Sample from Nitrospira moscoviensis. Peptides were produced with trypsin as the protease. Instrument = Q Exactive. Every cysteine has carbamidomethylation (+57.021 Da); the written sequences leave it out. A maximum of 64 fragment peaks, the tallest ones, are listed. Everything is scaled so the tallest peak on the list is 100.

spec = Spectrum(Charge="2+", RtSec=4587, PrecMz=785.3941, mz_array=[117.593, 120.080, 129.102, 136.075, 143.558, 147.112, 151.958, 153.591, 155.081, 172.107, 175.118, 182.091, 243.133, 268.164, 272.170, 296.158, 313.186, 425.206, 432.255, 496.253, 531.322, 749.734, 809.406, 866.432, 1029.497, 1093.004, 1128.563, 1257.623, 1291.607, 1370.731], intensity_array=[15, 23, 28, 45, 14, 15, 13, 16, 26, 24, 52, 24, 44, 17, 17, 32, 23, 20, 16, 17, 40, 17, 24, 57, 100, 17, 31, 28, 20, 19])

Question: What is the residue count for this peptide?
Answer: 14 residues.

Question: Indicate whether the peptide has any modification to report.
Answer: Nope.

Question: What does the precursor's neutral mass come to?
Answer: In daltons, 1568.774, from (m/z − 1.00728) × 2.

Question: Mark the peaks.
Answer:
175.118,y(1) +R
432.255,y(4) +SIG
531.322,y(5) +V
809.406,y(7) +YD
866.432,y(8) +G
1029.497,y(9) +Y
1128.563,y(10) +V
313.186,b(3) +QAL
182.091,b(2)-18
296.158,b(3)-17
425.206,b(4)-17
172.107,a(2)
243.133,internal LE
136.075,Imm-Y

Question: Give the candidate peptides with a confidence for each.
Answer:
1. QALEVYGYDVSIGR (0.99)